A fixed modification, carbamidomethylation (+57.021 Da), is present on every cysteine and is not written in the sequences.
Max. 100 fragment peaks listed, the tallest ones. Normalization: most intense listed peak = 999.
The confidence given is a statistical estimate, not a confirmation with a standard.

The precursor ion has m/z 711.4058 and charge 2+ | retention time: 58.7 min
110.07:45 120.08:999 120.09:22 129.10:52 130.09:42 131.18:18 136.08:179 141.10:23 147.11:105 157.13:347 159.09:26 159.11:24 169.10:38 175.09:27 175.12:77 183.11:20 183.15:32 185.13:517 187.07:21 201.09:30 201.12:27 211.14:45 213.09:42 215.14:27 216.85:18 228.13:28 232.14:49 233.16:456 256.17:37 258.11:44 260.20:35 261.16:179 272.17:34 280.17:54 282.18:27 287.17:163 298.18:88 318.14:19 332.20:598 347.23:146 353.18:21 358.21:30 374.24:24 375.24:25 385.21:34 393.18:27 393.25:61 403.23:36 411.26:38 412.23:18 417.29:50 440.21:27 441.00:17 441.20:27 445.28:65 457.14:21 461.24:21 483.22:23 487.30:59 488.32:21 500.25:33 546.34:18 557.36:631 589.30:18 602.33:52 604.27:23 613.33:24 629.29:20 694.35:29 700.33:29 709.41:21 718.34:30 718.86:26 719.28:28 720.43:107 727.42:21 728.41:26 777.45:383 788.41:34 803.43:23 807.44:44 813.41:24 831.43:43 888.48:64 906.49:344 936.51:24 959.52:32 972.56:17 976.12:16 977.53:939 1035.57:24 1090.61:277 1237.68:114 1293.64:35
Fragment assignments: immonium F 120.08 | y1-H2O 129.10 | y1-NH3 130.09 | immonium Y 136.08 | y1 147.11 | a2 157.13 | int. LS-H2O 183.11 | int. PL-CO 183.15 | b2 185.13 | int. EG 187.07 | int. AE 201.09 | int. LS 201.12 | int. PL 211.14 | int. LF-CO 233.16 | int. AEG 258.11 | y2 260.20 | int. LF 261.16 | int. PLS-H2O 280.17 | int. PLS 298.18 | int. GYP 318.14 | b3 332.20 | y3 347.23 | int. LFI 374.24 | int. PLSI 411.26 | a4 417.29 | b4 445.28 | int. FIAE 461.24 | y5 557.36 | y6 720.43 | y7 777.45 | y8-H2O 888.48 | y8 906.49 | y9-H2O 959.52 | y9 977.53 | y10 1090.61 | y11 1237.68
Rank 1: ALFIAEGYPLSIK
Reliability: almost certain
PTMs: none
Error: +0.3 ppm
Protein's organism: Glycine max
Cleavage: one end was not made by the enzyme
Order not fixed by the main ion series: A1-L2, P9-L10

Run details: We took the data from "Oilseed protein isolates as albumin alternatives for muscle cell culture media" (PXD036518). Sample details: organism: Glycine max; material: soybean protein isolate; extract: alkaline extraction, acid precipitation, soluble at pH 7.2, ultrafiltration 3 kDa. The peptides result from digestion with trypsin. Measured on Orbitrap Exploris 480 (HCD).